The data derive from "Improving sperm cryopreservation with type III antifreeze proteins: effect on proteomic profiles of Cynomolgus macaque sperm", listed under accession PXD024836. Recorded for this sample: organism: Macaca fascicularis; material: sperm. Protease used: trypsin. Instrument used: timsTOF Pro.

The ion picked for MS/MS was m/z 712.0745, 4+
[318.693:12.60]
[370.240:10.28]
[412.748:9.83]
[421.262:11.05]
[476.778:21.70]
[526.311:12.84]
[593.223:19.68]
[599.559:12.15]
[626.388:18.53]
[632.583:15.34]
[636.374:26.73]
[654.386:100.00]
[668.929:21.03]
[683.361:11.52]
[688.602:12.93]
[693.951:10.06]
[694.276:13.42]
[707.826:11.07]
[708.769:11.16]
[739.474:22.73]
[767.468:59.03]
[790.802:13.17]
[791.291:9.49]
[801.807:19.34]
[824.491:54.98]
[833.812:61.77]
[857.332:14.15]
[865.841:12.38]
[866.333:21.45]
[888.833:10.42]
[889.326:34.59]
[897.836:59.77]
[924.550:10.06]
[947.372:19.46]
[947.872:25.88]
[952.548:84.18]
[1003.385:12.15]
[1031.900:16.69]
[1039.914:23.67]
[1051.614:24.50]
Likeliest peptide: IRPISSIGQVQSYM[Oxidation]EHHC[Carbamidomethyl]NNSTDR
Probability correct: 90%
Modified residues: oxidation on M14 and carbamidomethylation on C18
Chemical formula: C116H185N39O41S2
Monoisotopic mass: 2844.3032 Da
Mass error: -12.0 ppm
Intensity explained: 80%
Bonds covered: 9 of 23
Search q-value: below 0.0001
Neutral mass: 2844.269 Da
Residues whose order the peaks leave open: I1-S6, S12-Y13, M14-H16, C18-R24
Ions assigned:
* 654.39 = b6+
* 952.55 = b9+
* 833.81 = y13++
* 897.84 = y14++
* 767.47 = b7+
* 824.49 = b8+
* 889.33 = y14-NH3++
* 636.37 = b6-H2O+
* 947.87 = y15++ isotope
* 1051.61 = b10+
* 1039.91 = y17++
* 739.47 = a7+
* 476.78 = b9++
* 866.33 = y7+
* 947.37 = y15++
* 801.81 = y13-CH4SO++
* 626.39 = a6+
* 526.31 = b10++
* 318.69 = b6-H2O++
* 865.84 = y14-CH4SO++
* 1003.39 = y8+
* 708.77 = y11++
* 707.83 = prec-NH3++++
* 888.83 = y14-H2O++
* 924.55 = a9+
* 412.75 = b8++